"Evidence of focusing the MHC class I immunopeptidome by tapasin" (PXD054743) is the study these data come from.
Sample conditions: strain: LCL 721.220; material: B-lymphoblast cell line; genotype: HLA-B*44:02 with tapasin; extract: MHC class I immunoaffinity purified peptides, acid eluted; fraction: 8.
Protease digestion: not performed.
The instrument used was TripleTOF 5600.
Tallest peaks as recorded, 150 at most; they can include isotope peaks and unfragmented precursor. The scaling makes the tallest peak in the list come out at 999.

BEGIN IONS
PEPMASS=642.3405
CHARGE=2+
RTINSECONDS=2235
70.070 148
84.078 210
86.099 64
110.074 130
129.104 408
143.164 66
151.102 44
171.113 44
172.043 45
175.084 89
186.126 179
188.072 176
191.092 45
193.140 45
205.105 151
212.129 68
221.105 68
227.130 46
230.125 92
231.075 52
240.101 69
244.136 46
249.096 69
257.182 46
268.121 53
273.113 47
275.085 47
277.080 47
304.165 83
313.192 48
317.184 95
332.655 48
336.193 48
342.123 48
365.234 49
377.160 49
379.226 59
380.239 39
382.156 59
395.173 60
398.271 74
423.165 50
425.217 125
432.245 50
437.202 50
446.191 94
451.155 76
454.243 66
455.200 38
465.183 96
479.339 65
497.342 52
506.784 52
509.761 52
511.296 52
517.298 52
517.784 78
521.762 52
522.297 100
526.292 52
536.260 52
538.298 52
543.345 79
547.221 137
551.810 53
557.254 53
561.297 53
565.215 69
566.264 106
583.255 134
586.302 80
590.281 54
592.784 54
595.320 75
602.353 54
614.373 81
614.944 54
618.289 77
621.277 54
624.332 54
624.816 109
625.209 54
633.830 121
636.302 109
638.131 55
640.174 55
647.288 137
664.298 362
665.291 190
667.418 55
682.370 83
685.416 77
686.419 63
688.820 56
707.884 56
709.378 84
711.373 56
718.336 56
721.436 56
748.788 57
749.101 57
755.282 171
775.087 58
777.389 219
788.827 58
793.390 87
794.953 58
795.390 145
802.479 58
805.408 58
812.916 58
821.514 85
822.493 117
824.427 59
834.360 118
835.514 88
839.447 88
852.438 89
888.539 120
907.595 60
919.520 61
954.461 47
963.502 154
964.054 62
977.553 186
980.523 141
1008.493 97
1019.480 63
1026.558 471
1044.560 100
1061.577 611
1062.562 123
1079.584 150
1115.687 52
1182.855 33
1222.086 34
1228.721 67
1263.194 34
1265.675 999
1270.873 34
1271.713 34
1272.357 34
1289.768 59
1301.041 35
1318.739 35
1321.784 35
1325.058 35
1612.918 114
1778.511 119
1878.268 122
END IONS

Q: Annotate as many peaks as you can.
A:
mz,ion
304.165,y(2) +VW
802.479,y(7)
1026.558,y(9) +HS
395.173,b(3) +QEH
583.255,b(5) +ST
795.390,b(7) +VI
852.438,b(8) +G
980.523,b(9) +K
1079.584,b(10) +V
240.101,b(2)-H2O
377.160,b(3)-H2O
664.298,b(6)-H2O
665.291,b(6)-NH3
332.655,b(6)-H2O++
777.389,b(7)-H2O
963.502,b(9)-NH3
1061.577,b(10)-H2O
1062.562,b(10)-NH3
824.427,a(8)
633.830,prec-NH3++
425.217,int(HSTV)
86.099,immonium L/I
110.074,immonium H

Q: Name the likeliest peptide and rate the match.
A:
  QEHSTVIGKVW, probability 0.99

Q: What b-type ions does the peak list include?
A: b3, b5, b7, b8, b9 and b10.